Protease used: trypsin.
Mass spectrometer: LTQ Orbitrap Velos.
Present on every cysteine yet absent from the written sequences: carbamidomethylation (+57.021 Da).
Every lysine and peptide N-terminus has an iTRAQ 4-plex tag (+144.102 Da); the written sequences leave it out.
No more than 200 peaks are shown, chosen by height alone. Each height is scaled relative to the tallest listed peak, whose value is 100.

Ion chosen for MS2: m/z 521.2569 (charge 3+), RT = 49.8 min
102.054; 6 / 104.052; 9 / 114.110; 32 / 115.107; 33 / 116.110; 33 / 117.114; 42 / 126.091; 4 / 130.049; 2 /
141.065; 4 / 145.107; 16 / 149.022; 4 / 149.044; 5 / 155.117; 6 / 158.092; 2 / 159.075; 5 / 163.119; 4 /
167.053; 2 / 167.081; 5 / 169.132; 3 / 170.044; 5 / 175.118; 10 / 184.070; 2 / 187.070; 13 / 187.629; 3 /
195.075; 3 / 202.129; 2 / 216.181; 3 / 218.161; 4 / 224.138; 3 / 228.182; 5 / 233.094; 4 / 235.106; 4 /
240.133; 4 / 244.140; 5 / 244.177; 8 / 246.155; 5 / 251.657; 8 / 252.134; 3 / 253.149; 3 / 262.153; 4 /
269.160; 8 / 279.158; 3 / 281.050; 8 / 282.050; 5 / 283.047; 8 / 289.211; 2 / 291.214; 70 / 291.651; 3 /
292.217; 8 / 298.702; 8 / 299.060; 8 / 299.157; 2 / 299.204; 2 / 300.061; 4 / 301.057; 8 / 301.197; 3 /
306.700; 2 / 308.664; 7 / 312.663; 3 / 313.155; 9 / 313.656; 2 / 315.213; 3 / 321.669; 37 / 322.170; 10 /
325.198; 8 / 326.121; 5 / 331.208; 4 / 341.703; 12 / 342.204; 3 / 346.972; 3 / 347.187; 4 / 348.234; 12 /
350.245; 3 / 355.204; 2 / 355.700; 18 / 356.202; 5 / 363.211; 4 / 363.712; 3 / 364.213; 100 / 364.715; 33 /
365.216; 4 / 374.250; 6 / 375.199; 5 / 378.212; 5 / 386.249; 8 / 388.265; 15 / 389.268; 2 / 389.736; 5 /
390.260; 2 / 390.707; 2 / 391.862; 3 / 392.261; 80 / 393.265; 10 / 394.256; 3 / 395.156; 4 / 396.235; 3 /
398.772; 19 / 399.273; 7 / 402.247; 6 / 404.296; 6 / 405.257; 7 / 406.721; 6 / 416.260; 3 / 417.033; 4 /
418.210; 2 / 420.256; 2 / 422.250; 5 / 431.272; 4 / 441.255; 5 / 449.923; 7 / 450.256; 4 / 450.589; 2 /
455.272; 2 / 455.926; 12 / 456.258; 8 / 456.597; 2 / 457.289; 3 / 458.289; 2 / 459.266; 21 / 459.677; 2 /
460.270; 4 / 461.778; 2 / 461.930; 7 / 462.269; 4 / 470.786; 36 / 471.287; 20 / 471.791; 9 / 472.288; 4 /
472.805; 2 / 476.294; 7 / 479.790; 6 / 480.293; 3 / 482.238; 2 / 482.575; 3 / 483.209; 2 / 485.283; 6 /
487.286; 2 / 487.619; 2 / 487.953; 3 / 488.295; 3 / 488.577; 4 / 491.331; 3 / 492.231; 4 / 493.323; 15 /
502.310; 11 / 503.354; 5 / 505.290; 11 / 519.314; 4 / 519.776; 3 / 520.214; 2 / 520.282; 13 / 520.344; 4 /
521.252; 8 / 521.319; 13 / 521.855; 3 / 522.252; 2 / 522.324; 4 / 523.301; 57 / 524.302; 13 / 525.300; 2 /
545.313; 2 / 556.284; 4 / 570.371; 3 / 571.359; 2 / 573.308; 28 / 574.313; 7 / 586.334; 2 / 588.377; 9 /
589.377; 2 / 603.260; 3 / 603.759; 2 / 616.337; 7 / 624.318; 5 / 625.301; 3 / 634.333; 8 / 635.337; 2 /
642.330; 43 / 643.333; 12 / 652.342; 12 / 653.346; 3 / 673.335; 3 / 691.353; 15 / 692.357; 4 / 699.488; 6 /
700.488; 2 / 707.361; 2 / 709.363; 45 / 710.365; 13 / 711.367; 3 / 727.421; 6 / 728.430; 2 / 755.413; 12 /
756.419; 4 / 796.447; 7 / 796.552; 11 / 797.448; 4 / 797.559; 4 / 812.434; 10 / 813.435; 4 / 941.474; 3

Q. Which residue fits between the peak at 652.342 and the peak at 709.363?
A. A difference of 57.021 is observed; it matches glycine (G), residue mass 57.021.

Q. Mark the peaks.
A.
  291.214 y1+
  392.261 y2+
  523.301 y3+
  262.153 y3++
  652.342 y4+
  709.363 y5+
  244.177 b1+
  331.208 b2+
  459.266 b3+
  573.308 b4+
  374.250 y2-H2O+
  187.629 y2-H2O++
  505.290 y3-H2O+
  253.149 y3-H2O++
  634.333 y4-H2O+
  691.353 y5-H2O+
  441.255 b3-H2O+
  556.284 b4-NH3+
  642.330 b5-H3PO4+
  755.413 b6-H3PO4+
  812.434 b7-H3PO4+
  941.474 b8-H3PO4+
  216.181 a1+
  431.272 a3+
  545.313 a4+
  521.252 p+++
  159.075 int GE-CO
  187.070 int GE
  233.094 int MT
  102.054 imm E
  104.052 imm M
  145.107 intact tag
  114.110 reporter ion
  115.107 reporter ion
  116.110 reporter ion
  117.114 reporter ion
  292.217 y1+ 13C
  393.265 y2+ 13C
  460.270 b3+ 13C
  524.302 y3+ 13C
  574.313 b4+ 13C
  635.337 y4-H2O+ 13C
  643.333 b5-H3PO4+ 13C
  653.346 y4+ 13C
  692.357 y5-H2O+ 13C
  710.365 y5+ 13C
  711.367 y5+ 13C2
  756.419 b6-H3PO4+ 13C
  813.435 b7-H3PO4+ 13C

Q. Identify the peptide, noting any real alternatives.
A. VSQNS[+79.9663]LGEMTK
Reliability: firm, 99%

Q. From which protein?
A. Kinase D-interacting substrate of 220 kDa (KIDINS220, Q9ULH0), residues 881 to 891.

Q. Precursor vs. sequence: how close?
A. Computed m/z 521.2560, giving +1.7 ppm error.